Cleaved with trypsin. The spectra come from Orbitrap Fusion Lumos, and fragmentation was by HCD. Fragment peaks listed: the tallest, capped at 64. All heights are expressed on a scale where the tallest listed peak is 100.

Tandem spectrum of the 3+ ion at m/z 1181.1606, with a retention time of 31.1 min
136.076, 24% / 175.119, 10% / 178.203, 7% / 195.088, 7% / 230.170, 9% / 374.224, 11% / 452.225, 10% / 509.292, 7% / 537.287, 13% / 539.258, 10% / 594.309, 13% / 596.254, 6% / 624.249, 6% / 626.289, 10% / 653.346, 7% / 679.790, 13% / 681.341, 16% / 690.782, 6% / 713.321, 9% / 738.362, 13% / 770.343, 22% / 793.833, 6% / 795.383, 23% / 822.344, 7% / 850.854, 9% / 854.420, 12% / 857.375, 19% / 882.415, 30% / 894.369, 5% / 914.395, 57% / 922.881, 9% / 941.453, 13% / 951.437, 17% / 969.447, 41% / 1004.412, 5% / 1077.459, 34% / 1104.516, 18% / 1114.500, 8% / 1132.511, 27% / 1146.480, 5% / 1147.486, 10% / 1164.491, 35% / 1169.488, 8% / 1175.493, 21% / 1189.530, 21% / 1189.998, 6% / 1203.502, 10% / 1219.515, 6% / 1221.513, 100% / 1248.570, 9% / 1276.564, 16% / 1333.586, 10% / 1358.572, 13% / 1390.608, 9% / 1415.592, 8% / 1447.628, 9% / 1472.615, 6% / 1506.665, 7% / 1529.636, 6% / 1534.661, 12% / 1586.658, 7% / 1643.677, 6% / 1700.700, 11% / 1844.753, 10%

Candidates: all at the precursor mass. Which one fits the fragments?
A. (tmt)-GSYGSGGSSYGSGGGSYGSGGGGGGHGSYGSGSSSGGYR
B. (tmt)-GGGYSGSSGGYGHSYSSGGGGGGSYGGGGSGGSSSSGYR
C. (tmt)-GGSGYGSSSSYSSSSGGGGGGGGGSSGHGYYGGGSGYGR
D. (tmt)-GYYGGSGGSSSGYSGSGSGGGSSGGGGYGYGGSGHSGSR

Best fit: A
Totals of matched b and y ions: 41 for A, 4 for B, 6 for C and 10 for D.

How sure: 99%
Fragment assignments:
136.076	imm Y
175.119	y1
195.088	int(GH)
230.170	cleaved tag
374.224	b2
452.225	y4
509.292	a3
537.287	b3
539.258	y5
594.309	b4
626.289	y6
653.346	a5
679.790	y14++
681.341	b5
713.321	y7
738.362	b6
770.343	y8
793.833	y18++
795.383	b7
822.344	y19++
850.854	y20++
854.420	a8
857.375	y9
882.415	b8
894.369	y21++
914.395	y10
922.881	y22++
941.453	a9
951.437	b9-H2O
969.447	b9
1004.412	y23++
1077.459	y11
1104.516	a10
1114.500	b10-H2O
1132.511	b10
1146.480	y12-H2O
1164.491	y12
1175.493	p-NH3+++
1189.530	b11
1203.502	y13-H2O
1221.513	y13
1248.570	a12
1276.564	b12
1333.586	b13
1358.572	y14
1390.608	b14
1415.592	y15
1447.628	b15
1472.615	y16
1506.665	a16
1529.636	y17
1534.661	b16
1586.658	y18
1643.677	y19
1700.700	y20
1844.753	y22